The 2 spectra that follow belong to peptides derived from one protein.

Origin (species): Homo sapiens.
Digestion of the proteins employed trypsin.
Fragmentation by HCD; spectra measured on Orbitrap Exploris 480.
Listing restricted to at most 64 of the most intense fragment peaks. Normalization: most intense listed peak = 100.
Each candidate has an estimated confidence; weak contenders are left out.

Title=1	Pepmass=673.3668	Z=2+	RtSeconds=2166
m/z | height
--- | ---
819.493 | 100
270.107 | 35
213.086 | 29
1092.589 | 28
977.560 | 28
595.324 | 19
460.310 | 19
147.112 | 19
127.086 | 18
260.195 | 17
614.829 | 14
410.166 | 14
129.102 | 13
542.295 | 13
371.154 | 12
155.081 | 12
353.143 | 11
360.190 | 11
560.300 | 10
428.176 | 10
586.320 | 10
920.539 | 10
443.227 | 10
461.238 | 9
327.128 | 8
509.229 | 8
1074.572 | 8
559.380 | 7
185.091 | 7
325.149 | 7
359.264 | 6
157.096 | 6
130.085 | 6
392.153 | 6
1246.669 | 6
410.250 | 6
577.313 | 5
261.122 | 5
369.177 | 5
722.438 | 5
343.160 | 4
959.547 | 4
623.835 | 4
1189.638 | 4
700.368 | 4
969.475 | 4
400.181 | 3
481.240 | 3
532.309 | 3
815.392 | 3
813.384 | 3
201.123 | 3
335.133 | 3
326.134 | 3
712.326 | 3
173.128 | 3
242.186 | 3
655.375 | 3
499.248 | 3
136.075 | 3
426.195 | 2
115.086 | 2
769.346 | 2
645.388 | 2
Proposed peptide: VGPDGTPYVTVLK, 99%
Peaks accounted for: 147.112: y1, 260.195: y2, 359.264: y3, 460.310: y4, 559.380: y5, 722.438: y6, 819.493: y7, 410.250: y7(2+), 920.539: y8, 977.560: y9, 1092.589: y10, 1189.638: y11, 595.324: y11(2+), 1246.669: y12, 623.835: y12(2+), 157.096: b2, 369.177: b4, 426.195: b5, 130.085: y1-NH3, 242.186: y2-H2O, 959.547: y9-H2O, 1074.572: y10-H2O, 586.320: y11-H2O(2+), 614.829: y12-H2O(2+), 509.229: b6-H2O, 769.346: b8-H2O, 129.102: a2, 127.086: internal-GP-CO, 155.081: internal-GP, 173.128: internal-VT-CO, 185.091: internal-PD-CO, 201.123: internal-VT, 213.086: internal-PD, 261.122: internal-PY, 270.107: internal-GPD, 327.128: internal-GPDG, 360.190: internal-PYV, 371.154: internal-PDGT, 461.238: internal-TPYV, 136.075: imm. Y

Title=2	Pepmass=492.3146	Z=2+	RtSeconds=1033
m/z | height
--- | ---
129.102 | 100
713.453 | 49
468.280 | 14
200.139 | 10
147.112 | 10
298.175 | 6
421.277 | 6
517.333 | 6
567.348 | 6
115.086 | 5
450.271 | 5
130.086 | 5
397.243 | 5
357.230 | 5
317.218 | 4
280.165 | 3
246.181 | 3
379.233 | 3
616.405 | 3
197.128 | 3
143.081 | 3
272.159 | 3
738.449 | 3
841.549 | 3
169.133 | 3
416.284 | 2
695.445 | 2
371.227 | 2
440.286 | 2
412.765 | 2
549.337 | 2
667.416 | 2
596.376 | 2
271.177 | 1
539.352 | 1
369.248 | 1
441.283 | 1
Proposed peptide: AAKPVTVAVK, 99%
Peaks accounted for: 147.112: y1, 246.181: y2, 317.218: y3, 416.284: y4, 517.333: y5, 616.405: y6, 713.453: y7, 357.230: y7(2+), 841.549: y8, 421.277: y8(2+), 143.081: b2, 271.177: b3, 667.416: b7, 738.449: b8, 129.102: y1-H2O, 130.086: y1-NH3, 695.445: y7-H2O, 412.765: y8-NH3(2+), 450.271: b5-NH3, 115.086: a2, 169.133: internal-PV-CO, 197.128: internal-PV, 200.139: internal-AK, 272.159: internal-TVA, 280.165: internal-PVT-H2O, 298.175: internal-PVT, 371.227: internal-VTVA, 397.243: internal-PVTV, 468.280: internal-PVTVA, 567.348: internal-PVTVAV

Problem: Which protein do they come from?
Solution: Fibroblast growth factor receptor 3 (FGFR3, P22607).

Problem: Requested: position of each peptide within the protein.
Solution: VGPDGTPYVTVLK (298-310), AAKPVTVAVK (499-508).

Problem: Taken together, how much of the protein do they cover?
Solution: Residue count: 23 covered of 806 total (3%).